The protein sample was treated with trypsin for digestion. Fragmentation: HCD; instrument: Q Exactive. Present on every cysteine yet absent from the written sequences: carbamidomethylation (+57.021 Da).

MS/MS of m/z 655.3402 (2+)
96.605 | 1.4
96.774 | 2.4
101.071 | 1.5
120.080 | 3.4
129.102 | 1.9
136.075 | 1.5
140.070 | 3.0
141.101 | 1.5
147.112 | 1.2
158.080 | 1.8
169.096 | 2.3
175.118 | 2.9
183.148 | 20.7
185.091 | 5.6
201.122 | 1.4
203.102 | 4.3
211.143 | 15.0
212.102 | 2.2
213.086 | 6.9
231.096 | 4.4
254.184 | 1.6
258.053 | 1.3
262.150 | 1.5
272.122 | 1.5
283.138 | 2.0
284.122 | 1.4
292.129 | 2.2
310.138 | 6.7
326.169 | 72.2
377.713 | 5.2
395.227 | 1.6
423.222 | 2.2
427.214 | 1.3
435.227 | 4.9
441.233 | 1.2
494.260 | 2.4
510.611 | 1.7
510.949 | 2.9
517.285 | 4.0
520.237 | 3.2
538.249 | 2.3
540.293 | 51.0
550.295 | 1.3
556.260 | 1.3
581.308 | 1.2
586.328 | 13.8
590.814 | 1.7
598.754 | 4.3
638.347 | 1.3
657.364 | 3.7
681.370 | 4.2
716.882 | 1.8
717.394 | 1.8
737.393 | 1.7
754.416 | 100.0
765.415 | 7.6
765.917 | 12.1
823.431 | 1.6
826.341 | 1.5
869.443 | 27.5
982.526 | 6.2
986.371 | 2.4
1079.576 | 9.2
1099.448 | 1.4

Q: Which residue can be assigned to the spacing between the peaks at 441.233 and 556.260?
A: Spacing 115.027 -> aspartate (D), residue mass 115.027.

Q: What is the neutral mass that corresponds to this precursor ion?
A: The neutral mass is 1308.666 Da, from (m/z − 1.00728) × 2.

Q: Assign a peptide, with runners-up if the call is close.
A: {"ETPLDPAPNLSR": 0.99}

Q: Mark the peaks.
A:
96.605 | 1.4 [?]
96.774 | 2.4 [?]
101.071 | 1.5 [?]
120.080 | 3.4 [?]
129.102 | 1.9 [?]
136.075 | 1.5 [?]
140.070 | 3.0 [?]
141.101 | 1.5 [internal PA-CO]
147.112 | 1.2 [?]
158.080 | 1.8 [?]
169.096 | 2.3 [internal PA]
175.118 | 2.9 [y(1)]
183.148 | 20.7 [internal PL-CO]
185.091 | 5.6 [?]
201.122 | 1.4 [internal LS]
203.102 | 4.3 [a(2)]
211.143 | 15.0 [internal PL]
212.102 | 2.2 [internal PN]
213.086 | 6.9 [b(2)-H2O]
231.096 | 4.4 [b(2)]
254.184 | 1.6 [?]
258.053 | 1.3 [?]
262.150 | 1.5 [y(2)]
272.122 | 1.5 [?]
283.138 | 2.0 [internal APN]
284.122 | 1.4 [internal DPA]
292.129 | 2.2 [?]
310.138 | 6.7 [b(3)-H2O]
326.169 | 72.2 [internal PLD]
377.713 | 5.2 [y(7)++]
395.227 | 1.6 [?]
423.222 | 2.2 [b(4)-H2O]
427.214 | 1.3 [internal TPLD]
435.227 | 4.9 [y(8)++]
441.233 | 1.2 [b(4)]
494.260 | 2.4 [internal PLDPA]
510.611 | 1.7 [?]
510.949 | 2.9 [?]
517.285 | 4.0 [?]
520.237 | 3.2 [?]
538.249 | 2.3 [b(5)-H2O]
540.293 | 51.0 [y(10)++]
550.295 | 1.3 [?]
556.260 | 1.3 [b(5)]
581.308 | 1.2 [?]
586.328 | 13.8 [y(5)]
590.814 | 1.7 [y(11)++]
598.754 | 4.3 [?]
638.347 | 1.3 [?]
657.364 | 3.7 [y(6)]
681.370 | 4.2 [?]
716.882 | 1.8 [?]
717.394 | 1.8 [?]
737.393 | 1.7 [y(7)-NH3]
754.416 | 100.0 [y(7)]
765.415 | 7.6 [?]
765.917 | 12.1 [?]
823.431 | 1.6 [?]
826.341 | 1.5 [?]
869.443 | 27.5 [y(8)]
982.526 | 6.2 [y(9)]
986.371 | 2.4 [?]
1079.576 | 9.2 [y(10)]
1099.448 | 1.4 [?]

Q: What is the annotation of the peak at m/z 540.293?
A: m/z 540.293 is identified as y(10)++, representing the last 10 residues (PLDPAPNLSR), charge 2+.

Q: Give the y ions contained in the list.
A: y1, y2, y5, y6, y7, y8, y9, y10 and y11.

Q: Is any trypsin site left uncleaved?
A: Count: 0.